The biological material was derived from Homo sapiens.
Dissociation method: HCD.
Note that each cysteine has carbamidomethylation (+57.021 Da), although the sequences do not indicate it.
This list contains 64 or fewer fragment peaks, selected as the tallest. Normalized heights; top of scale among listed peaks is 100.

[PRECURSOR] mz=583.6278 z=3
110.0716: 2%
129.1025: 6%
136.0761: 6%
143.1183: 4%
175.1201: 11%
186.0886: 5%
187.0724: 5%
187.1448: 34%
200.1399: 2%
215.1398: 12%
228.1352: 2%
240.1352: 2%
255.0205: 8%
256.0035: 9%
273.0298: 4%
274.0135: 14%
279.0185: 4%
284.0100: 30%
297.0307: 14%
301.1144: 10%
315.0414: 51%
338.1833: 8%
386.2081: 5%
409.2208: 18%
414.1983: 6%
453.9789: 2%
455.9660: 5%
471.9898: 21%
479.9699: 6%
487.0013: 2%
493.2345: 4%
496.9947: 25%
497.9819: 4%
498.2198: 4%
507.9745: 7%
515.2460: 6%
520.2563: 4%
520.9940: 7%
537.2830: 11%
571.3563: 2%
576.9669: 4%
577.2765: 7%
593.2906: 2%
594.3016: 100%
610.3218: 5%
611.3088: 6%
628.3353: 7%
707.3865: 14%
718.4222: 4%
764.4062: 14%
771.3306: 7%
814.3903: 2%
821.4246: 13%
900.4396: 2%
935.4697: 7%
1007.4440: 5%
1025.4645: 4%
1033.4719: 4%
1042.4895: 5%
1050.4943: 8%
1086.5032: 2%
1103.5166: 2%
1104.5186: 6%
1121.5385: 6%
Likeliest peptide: TLGENIADNGGLGQAYR, probability 99%
Chemical formula: C73H117N23O27; Theoretical neutral mass: 1747.8489 Da; Precursor mass error: +7.2 ppm; Bonds covered: 13 of 16; From protein: Neprilysin (MME, P08473); Precursor neutral mass: 1747.862 Da; Residues the ladder does not order: T1-L2, G3-N5
Interpreted peaks: 594.3016 y5, 187.1448 a2, 409.2208 y3, 764.4062 y7, 707.3865 y6, 821.4246 y8, 215.1398 b2, 537.2830 y4, 175.1201 y1, 301.1144 internal-GEN, 1050.4943 y10, 338.1833 y2, 935.4697 y9, 577.2765 y5-NH3, 628.3353 b6, 1121.5385 y11, 611.3088 b6-NH3, 136.0761 Y immonium, 1104.5186 y11-NH3, 515.2460 b5, 414.1983 internal-LGEN, 187.0724 internal-GE, 1042.4895 b11, 186.0886 internal-GQ, 610.3218 b6-H2O, 1025.4645 b11-NH3, 1033.4719 y10-NH3, 498.2198 b5-NH3, 520.2563 y4-NH3, 228.1352 internal-NI, 814.3903 b8, 200.1399 internal-NI-CO, 1103.5166 y11-H2O